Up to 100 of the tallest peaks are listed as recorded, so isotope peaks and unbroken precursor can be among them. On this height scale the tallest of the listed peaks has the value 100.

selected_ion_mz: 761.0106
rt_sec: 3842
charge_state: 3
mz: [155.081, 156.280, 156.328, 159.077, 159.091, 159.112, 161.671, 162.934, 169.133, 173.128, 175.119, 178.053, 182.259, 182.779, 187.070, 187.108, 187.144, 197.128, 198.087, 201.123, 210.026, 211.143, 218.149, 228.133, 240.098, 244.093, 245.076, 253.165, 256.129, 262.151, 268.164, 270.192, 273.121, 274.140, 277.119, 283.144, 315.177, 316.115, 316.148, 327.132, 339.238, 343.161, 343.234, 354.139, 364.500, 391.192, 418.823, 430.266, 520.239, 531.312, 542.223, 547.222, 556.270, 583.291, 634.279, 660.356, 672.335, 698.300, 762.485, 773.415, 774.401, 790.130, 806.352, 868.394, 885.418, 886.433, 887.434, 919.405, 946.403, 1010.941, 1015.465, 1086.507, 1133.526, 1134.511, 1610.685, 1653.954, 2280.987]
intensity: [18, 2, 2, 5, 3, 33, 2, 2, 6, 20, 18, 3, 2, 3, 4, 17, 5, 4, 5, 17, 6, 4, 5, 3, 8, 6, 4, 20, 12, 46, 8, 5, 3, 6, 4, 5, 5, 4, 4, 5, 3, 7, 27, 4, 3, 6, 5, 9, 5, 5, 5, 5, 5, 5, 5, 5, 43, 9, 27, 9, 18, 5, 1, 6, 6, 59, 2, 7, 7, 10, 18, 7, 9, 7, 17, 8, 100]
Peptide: LRGTEDVDEAMQEMREESR, probability 0.99
Monoisotopic mass: 2280.0111 Da
Explained intensity: 31%
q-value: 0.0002
Precursor neutral mass: 2280.010 Da
Annotated peaks:
175.119: y1
262.151: y2
391.192: y3
520.239: y4
698.300: y11^2
270.192: b2
672.335: b6
886.433: b8
1015.465: b9
1086.507: b10
919.405: y7-NH3
253.165: b2-NH3
315.177: int(RGT)
316.115: int(DEA)
887.434: b8+i

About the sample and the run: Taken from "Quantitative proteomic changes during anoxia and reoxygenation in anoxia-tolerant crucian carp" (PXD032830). Sample details: organism: Carassius carassius. Protease used: trypsin. Data were collected on Q Exactive.